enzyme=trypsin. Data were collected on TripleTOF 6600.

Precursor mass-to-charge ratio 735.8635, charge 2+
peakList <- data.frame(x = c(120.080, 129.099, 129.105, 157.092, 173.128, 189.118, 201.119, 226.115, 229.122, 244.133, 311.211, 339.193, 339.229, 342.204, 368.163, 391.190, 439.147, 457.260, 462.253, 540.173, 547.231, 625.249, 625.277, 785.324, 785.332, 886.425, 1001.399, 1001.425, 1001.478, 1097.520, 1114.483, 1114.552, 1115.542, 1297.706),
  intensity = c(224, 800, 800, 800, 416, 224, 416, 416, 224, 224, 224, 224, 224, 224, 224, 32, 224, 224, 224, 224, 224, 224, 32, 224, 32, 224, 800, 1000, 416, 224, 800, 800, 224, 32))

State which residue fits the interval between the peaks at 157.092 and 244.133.
The separation is 87.041, consistent with serine (S) at residue mass 87.032.

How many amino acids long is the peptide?
Peptide length = 13 residues.

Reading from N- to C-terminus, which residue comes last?
Lysine (K)

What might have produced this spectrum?
GVSILDTC[+57.0215]YDLSK
Chance of being right: 0.99

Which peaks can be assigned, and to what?
462.253 y4, 785.332 y6 +C[+57.0215]Y, 886.425 y7 +T, 1001.425 y8 +D, 1114.483 y9 +L, 157.092 b2 +GV, 244.133 b3 +S, 129.099 y1-H2O, 1097.520 y9-NH3, 226.115 b3-H2O, 339.193 b4-H2O, 129.105 a2, 173.128 internal-SI-CO, 201.119 internal-SI, 342.204 internal-ILD, 540.173 internal-DTC[+57.0215]Y

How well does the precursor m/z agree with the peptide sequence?
The deviation from the calculated m/z of 735.8609 is +3.6 ppm.

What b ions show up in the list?
b2 and b3.

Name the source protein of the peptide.
Aspartyl protease family protein (VvCHDp000181_15, A0A438KEB5), residues 402 to 414; it is shared, with other genes numbering 2.

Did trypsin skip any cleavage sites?
None were missed.